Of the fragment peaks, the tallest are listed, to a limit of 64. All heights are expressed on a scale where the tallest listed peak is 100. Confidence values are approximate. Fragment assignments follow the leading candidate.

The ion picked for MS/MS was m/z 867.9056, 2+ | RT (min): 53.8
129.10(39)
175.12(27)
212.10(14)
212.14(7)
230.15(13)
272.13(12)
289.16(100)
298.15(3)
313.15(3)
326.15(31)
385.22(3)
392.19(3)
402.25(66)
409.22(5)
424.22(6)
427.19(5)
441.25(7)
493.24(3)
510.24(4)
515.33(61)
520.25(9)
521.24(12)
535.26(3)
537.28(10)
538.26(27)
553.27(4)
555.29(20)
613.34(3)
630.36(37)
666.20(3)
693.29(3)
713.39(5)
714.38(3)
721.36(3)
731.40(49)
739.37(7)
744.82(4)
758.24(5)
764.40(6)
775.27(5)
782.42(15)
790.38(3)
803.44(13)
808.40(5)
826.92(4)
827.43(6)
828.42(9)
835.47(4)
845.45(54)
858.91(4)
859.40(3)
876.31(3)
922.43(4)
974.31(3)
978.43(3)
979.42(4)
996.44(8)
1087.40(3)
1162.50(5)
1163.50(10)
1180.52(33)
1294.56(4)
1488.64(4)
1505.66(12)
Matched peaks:
y1 175.12
int PN 212.10
b2-H2O 212.14
b2 230.15
y2-NH3 272.13
y2 289.16
int TPN 313.15
int PNN 326.15
y3-NH3 385.22
y3 402.25
b4-NH3 424.22
int TPNN 427.19
b4 441.25
y4 515.33
b5-H2O 537.28
b5-NH3 538.26
b5 555.29
y5-NH3 613.34
y5 630.36
int PSC(+47.98)NTD 666.20
y6-H2O 713.39
y6-NH3 714.38
b7-H2O 721.36
y6 731.40
b7 739.37
y13-NH3^2 744.82
y7-H2O 827.43
y7-NH3 828.42
y7 845.45
y8-H2O 978.43
y8-NH3 979.42
y8 996.44
y10-H2O 1162.50
y10-NH3 1163.50
y10 1180.52
y11 1294.56
y13-NH3 1488.64
y13 1505.66
Best hit: KTPNNPSC(+47.98)NTDLINR, probability 90%
Molecular formula: C68H115N23O28S
Calculated monoisotopic mass: 1733.8003 Da
Precursor mass error: -2.1 ppm
Backbone bonds with an ion: 11 of 14
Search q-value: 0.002
Protein: Voltage-dependent calcium channel subunit alpha-2/delta-1 (Cacna2d1, O08532)
Protein positions: 690-704
Neutral mass: 1733.797 Da
Stretches of unproven order: K1-T2, P3-N4, P6-S7

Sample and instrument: Origin (species): Mus musculus. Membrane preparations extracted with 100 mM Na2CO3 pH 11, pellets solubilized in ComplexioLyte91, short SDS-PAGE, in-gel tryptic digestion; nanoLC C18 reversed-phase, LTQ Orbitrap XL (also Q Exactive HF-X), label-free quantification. Conditions of this sample: genotype: wild type; material: skeletal muscle; extract: integral membrane fraction (carbonate-extracted); time: adult. The peptides result from digestion with trypsin.